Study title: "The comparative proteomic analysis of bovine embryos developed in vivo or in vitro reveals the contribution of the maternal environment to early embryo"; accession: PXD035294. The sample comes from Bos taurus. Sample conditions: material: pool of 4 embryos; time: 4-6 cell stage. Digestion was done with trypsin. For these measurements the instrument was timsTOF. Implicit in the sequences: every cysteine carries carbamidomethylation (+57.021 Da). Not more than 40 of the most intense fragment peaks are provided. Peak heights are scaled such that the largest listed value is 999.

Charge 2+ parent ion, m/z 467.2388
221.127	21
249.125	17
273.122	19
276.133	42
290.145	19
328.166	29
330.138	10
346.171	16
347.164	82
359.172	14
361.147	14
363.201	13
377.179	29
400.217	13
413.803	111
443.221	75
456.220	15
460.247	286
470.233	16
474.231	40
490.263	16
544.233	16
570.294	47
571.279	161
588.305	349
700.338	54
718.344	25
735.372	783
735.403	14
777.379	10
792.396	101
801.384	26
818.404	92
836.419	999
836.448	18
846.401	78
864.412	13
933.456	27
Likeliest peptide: PTFQLGDR
Estimated probability: 0.99
Calculated mass: 932.4716 Da
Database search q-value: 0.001
Neutral mass: 932.463 Da
Termini: one end was not made by the enzyme
Stretches of unproven order: D7-R8
Peak labels: {"276.133": "FQ internal", "290.145": "y(2)", "328.166": "b(3)-H2O", "330.138": "y(3)-NH3", "346.171": "b(3)", "347.164": "y(3)", "377.179": "TFQ internal", "443.221": "y(4)-NH3", "456.220": "b(4)-H2O", "460.247": "y(4)", "474.231": "b(4)", "490.263": "TFQL internal", "571.279": "y(5)-NH3", "588.305": "y(5)", "718.344": "y(6)-NH3", "735.372": "y(6)", "818.404": "y(7)-H2O", "836.419": "y(7)"}